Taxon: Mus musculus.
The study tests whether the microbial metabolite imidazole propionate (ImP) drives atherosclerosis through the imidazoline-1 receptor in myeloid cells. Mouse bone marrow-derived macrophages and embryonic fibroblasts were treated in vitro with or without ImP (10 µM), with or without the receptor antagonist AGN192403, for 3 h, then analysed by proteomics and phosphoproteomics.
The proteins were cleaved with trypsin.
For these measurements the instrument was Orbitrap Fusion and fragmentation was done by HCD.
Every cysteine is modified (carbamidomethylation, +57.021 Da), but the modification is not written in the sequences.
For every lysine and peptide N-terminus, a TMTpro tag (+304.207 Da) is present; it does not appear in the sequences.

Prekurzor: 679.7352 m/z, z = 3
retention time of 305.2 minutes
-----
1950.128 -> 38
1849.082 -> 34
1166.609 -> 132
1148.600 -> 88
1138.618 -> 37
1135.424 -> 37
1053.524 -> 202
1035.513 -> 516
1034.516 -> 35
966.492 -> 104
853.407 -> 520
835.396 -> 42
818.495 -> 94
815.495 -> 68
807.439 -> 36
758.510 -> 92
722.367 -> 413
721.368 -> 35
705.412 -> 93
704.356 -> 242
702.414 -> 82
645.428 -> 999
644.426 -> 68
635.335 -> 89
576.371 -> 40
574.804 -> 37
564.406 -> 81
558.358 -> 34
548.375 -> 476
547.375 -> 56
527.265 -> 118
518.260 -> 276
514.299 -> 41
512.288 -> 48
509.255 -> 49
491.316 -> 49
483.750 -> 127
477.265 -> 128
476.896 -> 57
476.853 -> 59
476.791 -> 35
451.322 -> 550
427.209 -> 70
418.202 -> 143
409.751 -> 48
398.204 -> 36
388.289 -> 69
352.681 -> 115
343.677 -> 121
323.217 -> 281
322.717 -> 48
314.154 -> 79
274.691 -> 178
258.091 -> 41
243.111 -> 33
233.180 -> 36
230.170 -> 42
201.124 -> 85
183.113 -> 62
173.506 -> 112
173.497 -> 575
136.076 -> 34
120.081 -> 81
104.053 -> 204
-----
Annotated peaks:
451.32 → y1 +K
548.38 → y2 +P
274.69 → y2^2+
645.43 → y3 +P
323.22 → y3^2+
758.51 → y4 +I
477.27 → b2 +GN[Deamidated]
635.34 → b4 +GT
722.37 → b5 +S
853.41 → b6 +M
966.49 → b7 +I
1053.52 → b8 +S
1166.61 → b9 +L
704.36 → b5-H2O
835.40 → b6-H2O
1035.51 → b8-H2O
1148.60 → b9-H2O
1138.62 → a9
183.11 → internal IS-H2O
201.12 → internal IS
104.05 → M immonium
Candidate: GN[Deamidated]GTSMISLIIPPK [98%]
Theoretical neutral mass: 2036.1837 Da
Error: +0.0 ppm
Matched intensity: 61%
Bonds covered: 11 of 13
From protein: Eukaryotic peptide chain release factor subunit 1 (Etf1, Q8BWY3)
Precursor neutral mass: 2036.184 Da